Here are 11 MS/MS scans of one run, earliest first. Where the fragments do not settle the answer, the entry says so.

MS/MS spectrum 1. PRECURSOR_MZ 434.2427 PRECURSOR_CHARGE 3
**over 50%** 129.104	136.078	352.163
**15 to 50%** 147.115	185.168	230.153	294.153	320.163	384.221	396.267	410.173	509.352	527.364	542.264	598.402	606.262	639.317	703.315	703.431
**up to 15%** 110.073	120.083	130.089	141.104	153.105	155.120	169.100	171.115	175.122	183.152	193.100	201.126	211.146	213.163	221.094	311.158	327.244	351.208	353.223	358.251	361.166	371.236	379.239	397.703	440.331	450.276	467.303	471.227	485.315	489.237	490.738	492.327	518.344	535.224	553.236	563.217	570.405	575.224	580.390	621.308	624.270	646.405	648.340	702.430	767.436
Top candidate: KVVISAPASGD[Dehydrated]M[Oxidation]K (45%) or KVVISAPAS[Dehydrated]GDM[Oxidation]K (35%)
Peak identities for the leading candidate: {"y7++": 352.163, "y1-H2O": 129.104, "y2": 294.153, "y6": 606.262, "internal PASGD[Dehydrated]": 410.173, "y7": 703.315, "b6": 598.402, "y7-CH4SO++": 320.163, "y7-CH4SO": 639.317, "b5-H2O": 509.352, "y6-CH4SO": 542.264, "y1": 147.115, "y2-CH4SO": 230.153, "b5": 527.364, "b6-H2O": 580.390, "b4": 440.331, "y5": 535.224, "b3": 327.244, "y5-CH4SO": 471.227, "a6": 570.405, "y1-NH3": 130.089, "b3-H2O++": 155.120, "internal VISA": 371.236, "b2-NH3": 211.146}

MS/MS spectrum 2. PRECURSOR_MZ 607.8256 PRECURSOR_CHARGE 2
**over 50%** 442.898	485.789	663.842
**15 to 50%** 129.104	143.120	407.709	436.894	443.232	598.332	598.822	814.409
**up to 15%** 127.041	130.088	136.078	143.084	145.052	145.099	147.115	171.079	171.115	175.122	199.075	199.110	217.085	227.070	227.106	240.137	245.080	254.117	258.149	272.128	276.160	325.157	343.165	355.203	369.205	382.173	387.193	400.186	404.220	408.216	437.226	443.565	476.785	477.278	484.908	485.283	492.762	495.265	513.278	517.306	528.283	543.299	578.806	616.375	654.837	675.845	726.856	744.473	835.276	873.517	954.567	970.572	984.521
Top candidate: EDPEKVIQEK (99%)
Peak identities: {"y8++": 485.789, "prec-H2O++": 598.822, "y1-H2O": 129.104, "y1": 147.115, "y6": 744.473, "y5": 616.375, "y4": 517.306, "y8": 970.572, "y9++": 543.299, "b2": 245.080, "y2": 276.160, "b2-H2O": 227.070, "internal PEK": 355.203, "y2-H2O": 258.149, "y1-NH3": 130.088, "y7": 873.517, "a2": 217.085, "y3": 404.220, "y3-NH3": 387.193, "y8-H2O++": 476.785, "y8-NH3++": 477.278}

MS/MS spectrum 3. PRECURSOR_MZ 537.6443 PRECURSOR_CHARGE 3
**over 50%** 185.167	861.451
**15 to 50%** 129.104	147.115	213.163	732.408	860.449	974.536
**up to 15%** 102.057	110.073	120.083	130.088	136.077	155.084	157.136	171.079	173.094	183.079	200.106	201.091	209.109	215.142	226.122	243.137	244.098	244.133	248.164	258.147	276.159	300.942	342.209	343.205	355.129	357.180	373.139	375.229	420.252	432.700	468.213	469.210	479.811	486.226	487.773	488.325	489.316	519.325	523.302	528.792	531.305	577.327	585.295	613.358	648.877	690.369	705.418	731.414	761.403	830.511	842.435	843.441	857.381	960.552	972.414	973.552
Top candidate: EAIAHKVDNLVATTK via the M+1 peak (99%)
Peak identities: {"y1-H2O": 129.104, "y1": 147.115, "b14++": 732.408, "y1-NH3": 130.088, "y2": 248.164, "b7++": 375.229, "prec-H2O+++": 531.305, "y4": 420.252, "y5": 519.325, "immonium H": 110.073, "a2": 173.094, "b2-H2O": 183.079, "y11++": 613.358, "b2": 201.091, "y12++": 648.877, "a1": 102.057, "y9": 960.552, "internal KVD": 343.205, "y13++": 705.418}

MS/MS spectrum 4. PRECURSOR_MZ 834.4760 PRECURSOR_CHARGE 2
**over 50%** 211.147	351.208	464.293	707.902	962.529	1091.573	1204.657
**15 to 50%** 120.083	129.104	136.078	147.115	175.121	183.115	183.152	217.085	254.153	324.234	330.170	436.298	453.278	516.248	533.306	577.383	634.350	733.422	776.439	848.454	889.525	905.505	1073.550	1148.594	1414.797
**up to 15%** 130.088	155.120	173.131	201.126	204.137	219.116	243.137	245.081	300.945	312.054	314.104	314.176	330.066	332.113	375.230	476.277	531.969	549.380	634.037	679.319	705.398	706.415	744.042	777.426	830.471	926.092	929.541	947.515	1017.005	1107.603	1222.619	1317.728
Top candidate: [Delta:H(2)C(2)]-VGAPLIEGATVTGTVEK (90%)
Peak identities: {"y11": 1091.573, "b5": 464.293, "y10": 962.529, "b4": 351.208, "internal PL": 211.147, "y12": 1204.657, "y14++": 707.902, "internal PL-CO": 183.152, "b2": 183.115, "b3": 254.153, "internal PLIE": 453.278, "a5": 436.298, "y6": 634.350, "internal PLI": 324.234, "internal TVE": 330.170, "b6": 577.383, "y1-H2O": 129.104, "y1": 147.115, "y9": 905.505, "y7": 733.422, "y14": 1414.797, "a2": 155.120, "internal TV-CO": 173.131, "internal TV": 201.126, "y4": 476.277, "internal IE": 243.137, "y1-NH3": 130.088, "y3": 375.230, "a6": 549.380}

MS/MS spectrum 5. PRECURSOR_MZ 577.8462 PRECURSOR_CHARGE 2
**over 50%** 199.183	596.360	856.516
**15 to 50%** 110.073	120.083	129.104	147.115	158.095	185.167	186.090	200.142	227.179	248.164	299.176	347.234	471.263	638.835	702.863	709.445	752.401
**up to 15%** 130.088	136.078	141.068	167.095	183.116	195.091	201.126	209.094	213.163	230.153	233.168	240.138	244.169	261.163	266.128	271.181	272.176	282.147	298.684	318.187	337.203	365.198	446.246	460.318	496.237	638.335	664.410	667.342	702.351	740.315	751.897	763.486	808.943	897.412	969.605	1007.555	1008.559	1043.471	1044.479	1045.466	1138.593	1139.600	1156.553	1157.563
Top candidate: [Carbamidomethyl]-QLFIPQVPR (90%)
Peak identities: {"y5": 596.360, "y7": 856.516, "b2": 299.176, "immonium F": 120.083, "b1": 186.090, "y6": 709.445, "a1": 158.095, "y8": 969.605, "b3": 446.246, "a2": 271.181, "y2": 272.176, "y5++": 298.684, "b2-NH3": 282.147}

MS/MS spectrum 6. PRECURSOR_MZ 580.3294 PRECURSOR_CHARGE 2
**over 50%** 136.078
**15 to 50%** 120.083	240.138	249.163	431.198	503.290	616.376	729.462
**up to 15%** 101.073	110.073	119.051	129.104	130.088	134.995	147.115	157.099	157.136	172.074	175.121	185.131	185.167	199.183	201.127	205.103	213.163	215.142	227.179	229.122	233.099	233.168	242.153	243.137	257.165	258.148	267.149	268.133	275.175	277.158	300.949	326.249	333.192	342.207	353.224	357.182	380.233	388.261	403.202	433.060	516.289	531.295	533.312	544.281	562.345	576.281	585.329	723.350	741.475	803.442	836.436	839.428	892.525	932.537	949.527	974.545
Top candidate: N[Ammonia-loss]GIYIIDLQK (45%)
Peak identities: {"immonium Y": 136.078, "y5": 616.376, "y6": 729.462, "a3": 240.138, "internal IY-CO": 249.163, "y4": 503.290, "b4": 431.198, "y3": 388.261, "y1-H2O": 129.104, "internal II-CO": 199.183, "y7": 892.525, "y1": 147.115, "y2": 275.175, "internal IID": 342.207, "y2-NH3": 258.148, "internal IY": 277.158, "internal II": 227.179, "internal LQ": 242.153, "y2-H2O": 257.165, "a4": 403.202, "b3": 268.133, "internal ID": 229.122, "internal ID-CO": 201.127, "y1-NH3": 130.088, "b5": 544.281, "internal DLQ": 357.182, "immonium Q": 101.073, "a5": 516.289}

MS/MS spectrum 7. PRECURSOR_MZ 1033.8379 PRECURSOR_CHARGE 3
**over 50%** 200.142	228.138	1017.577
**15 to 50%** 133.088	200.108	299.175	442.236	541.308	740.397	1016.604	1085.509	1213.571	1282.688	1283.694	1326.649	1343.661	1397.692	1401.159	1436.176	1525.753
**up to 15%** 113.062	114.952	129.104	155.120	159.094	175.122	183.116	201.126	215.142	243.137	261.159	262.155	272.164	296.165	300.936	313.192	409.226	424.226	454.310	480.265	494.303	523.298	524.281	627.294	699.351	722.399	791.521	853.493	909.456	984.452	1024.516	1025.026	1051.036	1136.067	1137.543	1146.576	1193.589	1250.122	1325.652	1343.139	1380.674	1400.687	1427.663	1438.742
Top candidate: NLADGELDANYFQHIPYLDQYNKDNK via the M+1 peak (90%)
Peak identities: {"a2": 200.142, "b2": 228.138, "y11": 1397.692, "b3": 299.175, "y24++": 1436.176, "y11++": 699.351, "y23++": 1400.687, "y22++": 1343.139, "y19++": 1193.589, "y20++": 1250.122, "y2": 261.159, "y18++": 1136.067, "y11-NH3": 1380.674, "y24-NH3++": 1427.663, "y1-H2O": 129.104, "y7": 909.456}

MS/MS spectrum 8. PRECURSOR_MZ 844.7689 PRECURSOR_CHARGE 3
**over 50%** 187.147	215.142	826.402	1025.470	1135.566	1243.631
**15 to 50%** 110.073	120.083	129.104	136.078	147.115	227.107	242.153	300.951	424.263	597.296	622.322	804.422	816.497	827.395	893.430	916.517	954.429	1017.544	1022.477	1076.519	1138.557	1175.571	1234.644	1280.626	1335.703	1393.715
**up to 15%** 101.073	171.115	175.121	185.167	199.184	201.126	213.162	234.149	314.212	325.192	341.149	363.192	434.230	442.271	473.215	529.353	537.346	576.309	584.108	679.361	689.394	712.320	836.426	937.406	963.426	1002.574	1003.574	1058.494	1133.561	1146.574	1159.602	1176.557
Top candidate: TLVSDTSKWDFLIAQNDYASEK via the M+1 peak (90%)
Peak identities: {"a2": 187.147, "b2": 215.142, "y9": 1025.470, "immonium F": 120.083, "y1-H2O": 129.104, "y8": 954.429, "b19-NH3++": 1076.519, "y10": 1138.557, "y1": 147.115, "y5": 597.296, "immonium Y": 136.078, "b12": 1393.715, "b11": 1280.626, "b10": 1133.561, "y3": 363.192, "y4": 434.230, "b3": 314.212, "immonium Q": 101.073, "y8-NH3": 937.406, "y6": 712.320}

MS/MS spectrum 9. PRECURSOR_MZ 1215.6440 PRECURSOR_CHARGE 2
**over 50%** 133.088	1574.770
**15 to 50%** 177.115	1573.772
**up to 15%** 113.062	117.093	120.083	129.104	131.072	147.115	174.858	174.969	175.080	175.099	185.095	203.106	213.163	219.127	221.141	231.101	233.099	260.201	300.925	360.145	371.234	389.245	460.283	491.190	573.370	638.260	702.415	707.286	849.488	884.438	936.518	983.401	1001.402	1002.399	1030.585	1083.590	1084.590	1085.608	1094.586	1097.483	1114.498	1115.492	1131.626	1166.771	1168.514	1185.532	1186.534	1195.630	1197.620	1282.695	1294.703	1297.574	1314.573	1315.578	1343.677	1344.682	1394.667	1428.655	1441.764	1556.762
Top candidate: VIMTENATQFVTPLTFQVM[Oxidation]SR via the M+1 peak (60%) or PDM[Oxidation]LAALSLTKEQEQWLAEIK (5%)
Peak identities for the leading candidate: {"y9": 1094.586, "y10": 1195.630, "y11": 1294.703, "y9-CH4SO": 1030.585, "immonium F": 120.083, "y12": 1441.764, "y10-CH4SO": 1131.626, "b2": 213.163, "y7": 884.438}

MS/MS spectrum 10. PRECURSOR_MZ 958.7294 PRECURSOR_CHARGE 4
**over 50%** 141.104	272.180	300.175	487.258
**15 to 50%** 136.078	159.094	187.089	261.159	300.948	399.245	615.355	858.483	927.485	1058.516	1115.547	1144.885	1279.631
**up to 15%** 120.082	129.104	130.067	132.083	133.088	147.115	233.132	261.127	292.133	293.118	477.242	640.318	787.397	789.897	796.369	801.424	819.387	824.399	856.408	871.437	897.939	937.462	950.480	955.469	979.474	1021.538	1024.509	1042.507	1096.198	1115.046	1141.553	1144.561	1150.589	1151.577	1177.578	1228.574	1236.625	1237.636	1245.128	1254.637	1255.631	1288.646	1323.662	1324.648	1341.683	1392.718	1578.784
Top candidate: LWVFNQDHTISPYLGTYSEWLEEYGSVKPENK via the M+2 peak (99%)
Peak identities: {"b2": 300.175, "y4": 487.258, "a2": 272.180, "immonium Y": 136.078, "immonium W": 159.094, "y18++": 1058.516, "y8": 858.483, "y29+++ isotope": 1144.885, "y3-NH3++": 187.089, "y5": 615.355, "y11": 1279.631, "y2": 261.159, "b3": 399.245, "y19++ isotope": 1115.547, "y9": 1021.538, "y30+++": 1177.578, "y10": 1150.589, "y1-H2O": 129.104, "b11": 1341.683, "internal PY": 261.127, "internal PY-CO": 233.132, "y21++": 1245.128, "y12": 1392.718, "y22++": 1288.646, "y29+++": 1144.561, "b11-H2O": 1323.662, "y15++": 897.939, "b10-NH3": 1237.636, "y16++": 979.474, "immonium F": 120.082, "y13": 1578.784, "y11++": 640.318, "y1": 147.115, "y19++": 1115.046, "b11-NH3": 1324.648, "b9": 1141.553, "y13++": 789.897, "b31+++": 1228.574, "b10-H2O": 1236.625, "internal EY": 293.118, "b10 isotope": 1255.631, "b10": 1254.637}

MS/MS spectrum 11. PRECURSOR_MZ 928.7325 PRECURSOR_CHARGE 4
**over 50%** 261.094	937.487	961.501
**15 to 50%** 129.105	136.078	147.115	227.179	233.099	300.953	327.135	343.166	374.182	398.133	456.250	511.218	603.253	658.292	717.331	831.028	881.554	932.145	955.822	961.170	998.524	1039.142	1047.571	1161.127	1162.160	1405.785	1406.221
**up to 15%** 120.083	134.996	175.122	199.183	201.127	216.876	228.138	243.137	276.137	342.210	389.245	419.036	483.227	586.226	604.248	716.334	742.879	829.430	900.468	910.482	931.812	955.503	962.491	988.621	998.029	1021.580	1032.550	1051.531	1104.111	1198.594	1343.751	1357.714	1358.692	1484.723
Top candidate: MELNDLLAPDN[Deamidated]YNIVDDIEKYNSDKTALILEK via the M+1 peak (65%) or MELNDLLAPDNYNIVDDIEKYNSDKTALILEK via the M+2 peak (15%) or MELNDLLAPDNYN[Deamidated]IVDDIEKYNSDKTALILEK via the M+1 peak (10%)
Peak identities for the leading candidate: {"b2": 261.094, "y25+++": 961.501, "internal LND": 343.166, "y24++": 1406.221, "y18++": 1047.571, "a2": 233.099, "b3": 374.182, "y17++ isotope": 998.524, "y1": 147.115, "y1-H2O": 129.105, "y20++": 1161.127, "immonium Y": 136.078, "b5": 603.253, "internal LNDL": 456.250, "y19++": 1104.111, "b5-NH3": 586.226, "b8": 900.468, "y3": 389.245, "b6": 716.334, "y17++": 998.029, "b7": 829.430, "internal DLL": 342.210}

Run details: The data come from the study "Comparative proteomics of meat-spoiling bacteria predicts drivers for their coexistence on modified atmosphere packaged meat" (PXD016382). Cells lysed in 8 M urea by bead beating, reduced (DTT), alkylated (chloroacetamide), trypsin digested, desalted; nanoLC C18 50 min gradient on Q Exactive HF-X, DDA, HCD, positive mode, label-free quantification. Sample details: material: bacterial cells; medium: meat simulation medium; time: exponential growth phase. The peptides result from digestion with trypsin. Data were collected with HCD fragmentation on Q Exactive HF-X.